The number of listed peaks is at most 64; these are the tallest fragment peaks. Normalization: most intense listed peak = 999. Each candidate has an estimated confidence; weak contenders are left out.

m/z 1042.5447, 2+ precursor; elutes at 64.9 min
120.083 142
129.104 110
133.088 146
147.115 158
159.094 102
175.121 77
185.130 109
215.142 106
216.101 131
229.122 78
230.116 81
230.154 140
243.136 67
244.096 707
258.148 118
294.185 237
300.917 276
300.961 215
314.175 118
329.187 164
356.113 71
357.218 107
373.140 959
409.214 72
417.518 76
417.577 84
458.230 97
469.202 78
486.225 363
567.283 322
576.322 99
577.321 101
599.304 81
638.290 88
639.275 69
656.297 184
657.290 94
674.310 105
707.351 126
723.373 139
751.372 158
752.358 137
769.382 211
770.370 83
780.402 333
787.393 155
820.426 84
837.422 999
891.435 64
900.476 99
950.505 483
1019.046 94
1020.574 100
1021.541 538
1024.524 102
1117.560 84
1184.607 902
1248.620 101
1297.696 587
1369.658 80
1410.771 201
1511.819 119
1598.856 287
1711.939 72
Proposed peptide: NEEISTLIYAIGGGVGTDFK, firm
Chemical formula: C93H146N22O32; Matched intensity: 75%; Backbone bonds with an ion: 16 of 19; Precursor neutral mass: 2083.075 Da
Fragment matches: 837.422 is y9, 373.140 is b3, 1184.607 is y12, 244.096 is b2, 1297.696 is y13, 1021.541 is y11, 950.505 is y10, 486.225 is b4, 780.402 is y8, 567.283 is y5, 1598.856 is y16, 294.185 is y2, 769.382 is b7-H2O, 1410.771 is y14, 656.297 is b6-H2O, 147.115 is y1, 787.393 is b7, 120.083 is F immonium, 723.373 is y7, 216.101 is a2, 1511.819 is y15, 258.148 is int(VGT), 129.104 is y1-H2O, 185.130 is int(AI), 215.142 is int(TL), 674.310 is b6, 900.476 is b8, 458.230 is a4, 657.290 is b6-NH3, 1117.560 is b10-NH3, 770.370 is b7-NH3, 469.202 is b4-NH3, 1711.939 is y17, 409.214 is y3, 356.113 is b3-NH3, 243.136 is int(EI)

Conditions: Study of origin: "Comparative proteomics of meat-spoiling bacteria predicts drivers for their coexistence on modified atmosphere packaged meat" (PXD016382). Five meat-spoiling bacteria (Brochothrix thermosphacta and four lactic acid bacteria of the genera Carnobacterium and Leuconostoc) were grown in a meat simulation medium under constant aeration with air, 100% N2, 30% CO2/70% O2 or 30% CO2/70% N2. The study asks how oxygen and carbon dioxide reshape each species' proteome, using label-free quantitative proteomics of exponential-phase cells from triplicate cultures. Digest: trypsin. Spectra were recorded on Q Exactive HF-X using HCD fragmentation.